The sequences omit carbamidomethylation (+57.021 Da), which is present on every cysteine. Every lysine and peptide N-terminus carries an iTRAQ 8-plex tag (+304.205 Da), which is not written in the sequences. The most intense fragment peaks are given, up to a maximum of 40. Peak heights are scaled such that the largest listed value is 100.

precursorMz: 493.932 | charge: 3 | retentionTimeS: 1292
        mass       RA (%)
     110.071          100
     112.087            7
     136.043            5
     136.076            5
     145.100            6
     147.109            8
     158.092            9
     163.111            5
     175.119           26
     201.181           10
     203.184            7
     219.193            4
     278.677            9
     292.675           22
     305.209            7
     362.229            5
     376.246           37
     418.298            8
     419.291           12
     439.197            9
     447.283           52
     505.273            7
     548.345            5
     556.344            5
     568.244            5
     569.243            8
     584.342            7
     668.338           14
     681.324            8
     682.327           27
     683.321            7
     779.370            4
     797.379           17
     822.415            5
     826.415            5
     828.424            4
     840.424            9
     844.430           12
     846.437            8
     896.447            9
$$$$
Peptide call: AAHVEYSTAAR, firm
Mods: only the fixed ones | Monoisotopic mass: 1478.7784 Da | Matched intensity: 64% | Bond coverage: 7 of 10 | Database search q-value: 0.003 | Neutral mass: 1478.774 Da
Fragment assignments:
* 110.071 = Imm-H
* 112.087 = Imm-R-17
* 136.076 = Imm-Y
* 158.092 = y1-17
* 175.119 = y1
* 292.675 = b3^2
* 376.246 = b1
* 419.291 = a2
* 447.283 = b2
* 505.273 = y5
* 556.344 = a3
* 584.342 = b3
* 668.338 = y6
* 779.370 = y7-18
* 797.379 = y7
* 896.447 = y8

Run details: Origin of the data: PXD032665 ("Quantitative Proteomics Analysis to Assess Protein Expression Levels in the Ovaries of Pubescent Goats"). Material from Capra hircus was analysed. The sample: strain: Anhui white goat; material: ovary; itraq mix: prepubertal and pubertal ovaries. The proteins had been digested by trypsin. Data acquired on Q Exactive HF.